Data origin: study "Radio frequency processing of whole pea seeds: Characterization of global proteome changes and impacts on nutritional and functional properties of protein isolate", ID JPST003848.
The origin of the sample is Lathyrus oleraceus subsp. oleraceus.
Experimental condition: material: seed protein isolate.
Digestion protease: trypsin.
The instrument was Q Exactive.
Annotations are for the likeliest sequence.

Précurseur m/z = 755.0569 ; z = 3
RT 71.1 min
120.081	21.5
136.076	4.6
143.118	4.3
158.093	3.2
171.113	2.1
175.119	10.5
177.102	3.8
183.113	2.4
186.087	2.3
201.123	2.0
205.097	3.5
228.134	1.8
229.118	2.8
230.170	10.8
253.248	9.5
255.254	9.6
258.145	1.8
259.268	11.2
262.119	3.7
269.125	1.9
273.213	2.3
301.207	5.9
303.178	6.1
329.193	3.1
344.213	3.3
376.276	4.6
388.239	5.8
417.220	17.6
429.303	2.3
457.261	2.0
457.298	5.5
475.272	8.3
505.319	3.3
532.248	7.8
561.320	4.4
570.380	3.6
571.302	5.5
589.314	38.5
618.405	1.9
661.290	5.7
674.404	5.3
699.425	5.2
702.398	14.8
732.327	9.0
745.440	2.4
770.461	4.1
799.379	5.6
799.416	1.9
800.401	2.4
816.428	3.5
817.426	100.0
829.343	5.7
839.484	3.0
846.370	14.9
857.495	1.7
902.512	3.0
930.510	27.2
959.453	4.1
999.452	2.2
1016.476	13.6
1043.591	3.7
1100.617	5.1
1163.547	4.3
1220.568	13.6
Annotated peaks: 175.119 y1 | 303.178 y2 | 417.220 y3 | 532.248 y4 | 661.290 y5 | 732.327 y6 | 846.370 y7 | 959.453 y8 | 1016.476 y9 | 1163.547 y10 | 1220.568 y11 | 301.207 b1 | 388.239 b2 | 475.272 b3 | 589.314 b4 | 702.398 b5 | 817.426 b6 | 930.510 b7 | 1043.591 b8 | 1100.617 b9 | 158.093 y1-NH3 | 829.343 y7-NH3 | 999.452 y9-NH3 | 457.261 b3-H2O | 571.302 b4-H2O | 799.416 b6-H2O | 800.401 b6-NH3 | 273.213 a1 | 561.320 a4 | 674.404 a5 | 902.512 a7 | 143.118 int. LG-CO | 171.113 int. LG | 177.102 int. GF-CO | 186.087 int. NA | 201.123 int. LD-CO | 205.097 int. GF | 228.134 int. NL | 229.118 int. LD | 262.119 int. GFG | 120.081 imm(F) | 230.170 cleaved tag
Candidate: (+229.16)-ASSNLDLLGFGINAEN(+0.98)NQR, 0.98
Formula: C93[13C]4H156N27[15N]O34
Error: +2.0 ppm
Intensity explained: 81%
Order taken from the database: none